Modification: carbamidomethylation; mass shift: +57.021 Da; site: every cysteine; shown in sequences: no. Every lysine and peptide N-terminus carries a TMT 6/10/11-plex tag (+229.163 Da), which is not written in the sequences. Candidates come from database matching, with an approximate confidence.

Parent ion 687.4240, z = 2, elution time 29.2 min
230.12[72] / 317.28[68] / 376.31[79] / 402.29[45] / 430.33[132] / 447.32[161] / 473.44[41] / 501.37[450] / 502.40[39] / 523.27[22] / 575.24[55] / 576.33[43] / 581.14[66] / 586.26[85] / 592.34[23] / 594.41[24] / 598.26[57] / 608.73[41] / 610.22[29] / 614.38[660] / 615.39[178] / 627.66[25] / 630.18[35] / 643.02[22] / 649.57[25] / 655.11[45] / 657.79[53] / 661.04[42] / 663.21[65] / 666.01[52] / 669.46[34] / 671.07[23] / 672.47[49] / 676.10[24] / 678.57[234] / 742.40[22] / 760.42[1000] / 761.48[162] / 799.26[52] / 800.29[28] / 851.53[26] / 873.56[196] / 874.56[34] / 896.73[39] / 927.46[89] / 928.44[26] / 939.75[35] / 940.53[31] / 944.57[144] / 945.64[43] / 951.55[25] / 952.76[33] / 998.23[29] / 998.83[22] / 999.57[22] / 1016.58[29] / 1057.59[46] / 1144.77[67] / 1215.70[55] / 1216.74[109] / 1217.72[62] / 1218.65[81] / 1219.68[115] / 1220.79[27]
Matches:
1. SLALPSEAK, 99%
PTMs: only the fixed ones | Monoisotopic mass: 1372.8332 Da | Mass error: +0.2 ppm | Intensity explained: 67% | Bonds covered: 7 of 8 | Neutral mass: 1372.833 Da | Peptide ends: one end was not made by the enzyme
Peak identities: 317.28 = b1, 376.31 = y1, 402.29 = a2, 430.33 = b2, 447.32 = y2, 501.37 = b3, 502.40 = b3 M+1, 576.33 = y3, 614.38 = b4, 615.39 = b4 M+1, 678.57 = p-H2O++, 742.40 = y5-H2O, 760.42 = y5, 761.48 = y5 M+1, 873.56 = y6, 874.56 = y6 M+1, 927.46 = b7, 928.44 = b7 M+1, 944.57 = y7, 945.64 = y7 M+1, 1057.59 = y8

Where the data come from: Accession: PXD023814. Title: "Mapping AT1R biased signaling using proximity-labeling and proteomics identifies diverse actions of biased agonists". Taxonomy: Homo sapiens. Conditions of this sample: material: cells (streptavidin-enriched proximity-labeled proteins); genotype: doxycycline-inducible AT1R-APEX overexpression; extract: biotin-streptavidin enrichment; method: TMT multiplexed labeling, Orbitrap. Protease used: trypsin. Fragmentation: CID. Low-resolution MS/MS; allow 0.5 m/z on fragment masses.